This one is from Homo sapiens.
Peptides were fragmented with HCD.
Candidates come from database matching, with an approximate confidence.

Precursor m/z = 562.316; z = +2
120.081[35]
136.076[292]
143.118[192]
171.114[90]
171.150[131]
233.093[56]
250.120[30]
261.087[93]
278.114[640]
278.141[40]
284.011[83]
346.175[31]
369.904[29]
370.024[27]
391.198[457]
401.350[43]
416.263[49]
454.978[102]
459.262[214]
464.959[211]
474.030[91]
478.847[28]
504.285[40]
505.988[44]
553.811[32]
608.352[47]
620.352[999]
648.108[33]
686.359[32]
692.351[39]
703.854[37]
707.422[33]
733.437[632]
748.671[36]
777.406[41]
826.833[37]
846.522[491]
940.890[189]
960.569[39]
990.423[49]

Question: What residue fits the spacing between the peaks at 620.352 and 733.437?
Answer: It works out to 113.085, which fits leucine or isoleucine (L/I) (residue mass 113.084).

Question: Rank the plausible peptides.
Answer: YNLLGFLQR
Assignment confidence: 99%

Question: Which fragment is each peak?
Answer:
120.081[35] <immonium F>
136.076[292] <immonium Y>
143.118[192] <int. LG-28>
171.114[90] <int. LG>
171.150[131] <none>
233.093[56] <none>
250.120[30] <a2>
261.087[93] <b2-17>
278.114[640] <b2>
278.141[40] <none>
284.011[83] <none>
346.175[31] <none>
369.904[29] <none>
370.024[27] <none>
391.198[457] <b3>
401.350[43] <none>
416.263[49] <y3>
454.978[102] <none>
459.262[214] <none>
464.959[211] <none>
474.030[91] <none>
478.847[28] <none>
504.285[40] <b4>
505.988[44] <none>
553.811[32] <none>
608.352[47] <none>
620.352[999] <y5>
648.108[33] <none>
686.359[32] <none>
692.351[39] <none>
703.854[37] <none>
707.422[33] <none>
733.437[632] <y6>
748.671[36] <none>
777.406[41] <none>
826.833[37] <none>
846.522[491] <y7>
940.890[189] <none>
960.569[39] <y8>
990.423[49] <none>

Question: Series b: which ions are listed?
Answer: b2, b3 and b4.

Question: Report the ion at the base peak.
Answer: m/z 620.352 is identified as y5, representing the last 5 residues (GFLQR), charge 1+.

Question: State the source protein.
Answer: Interferon beta (IFNB1, P01574), residues 24 to 32.